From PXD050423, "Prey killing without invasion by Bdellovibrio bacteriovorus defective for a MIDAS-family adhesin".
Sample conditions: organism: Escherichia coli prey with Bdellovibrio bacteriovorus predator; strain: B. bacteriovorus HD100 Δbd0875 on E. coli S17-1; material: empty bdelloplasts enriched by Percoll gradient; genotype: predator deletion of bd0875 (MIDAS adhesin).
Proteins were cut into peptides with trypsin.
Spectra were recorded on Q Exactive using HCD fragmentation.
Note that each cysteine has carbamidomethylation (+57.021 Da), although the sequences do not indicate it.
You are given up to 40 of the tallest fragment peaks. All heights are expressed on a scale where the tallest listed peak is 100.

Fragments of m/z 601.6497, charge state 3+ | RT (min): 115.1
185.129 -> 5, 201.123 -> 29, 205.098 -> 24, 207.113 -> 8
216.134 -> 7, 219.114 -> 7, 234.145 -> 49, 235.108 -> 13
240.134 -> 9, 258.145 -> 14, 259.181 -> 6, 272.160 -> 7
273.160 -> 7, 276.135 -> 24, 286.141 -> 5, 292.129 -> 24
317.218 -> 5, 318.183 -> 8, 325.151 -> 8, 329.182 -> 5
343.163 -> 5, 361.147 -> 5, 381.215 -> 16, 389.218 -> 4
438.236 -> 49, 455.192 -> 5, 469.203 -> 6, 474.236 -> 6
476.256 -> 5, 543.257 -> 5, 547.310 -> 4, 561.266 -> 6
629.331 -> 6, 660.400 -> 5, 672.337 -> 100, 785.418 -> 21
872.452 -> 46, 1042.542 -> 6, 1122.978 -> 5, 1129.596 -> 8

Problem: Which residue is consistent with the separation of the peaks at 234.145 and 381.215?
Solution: The spacing comes out at 147.070. That corresponds to phenylalanine (F), residue mass 147.068.

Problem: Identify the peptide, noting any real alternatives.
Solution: GDLGFALSGISIAYGFSK
How sure: 99%

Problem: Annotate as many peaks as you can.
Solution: 234.145 = y2 | 381.215 = y3 | 438.236 = y4 | 672.337 = y6 | 785.418 = y7 | 872.452 = y8 | 1129.596 = y11 | 286.141 = b3 | 343.163 = b4 | 561.266 = b6 | 216.134 = y2-H2O | 325.151 = b4-H2O | 543.257 = b6-H2O | 258.145 = a3 | 185.129 = internal-AL | 201.123 = internal-LS | 205.098 = internal-GF | 207.113 = internal-AY-CO | 219.114 = internal-FA | 235.108 = internal-AY | 272.160 = internal-ALS | 276.135 = internal-GFA | 292.129 = internal-AYG | 318.183 = internal-LGF | 329.182 = internal-ALSG | 389.218 = internal-LGFA | 455.192 = internal-YGFS

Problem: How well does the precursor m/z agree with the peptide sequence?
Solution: m/z calculated: 601.6490. Resulting error: +1.2 ppm.

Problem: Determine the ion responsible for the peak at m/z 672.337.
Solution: The signal at m/z 672.337 is annotated y6: the last 6 residues (AYGFSK), charge 1+.

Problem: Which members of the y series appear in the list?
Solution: y2, y3, y4, y6, y7, y8 and y11.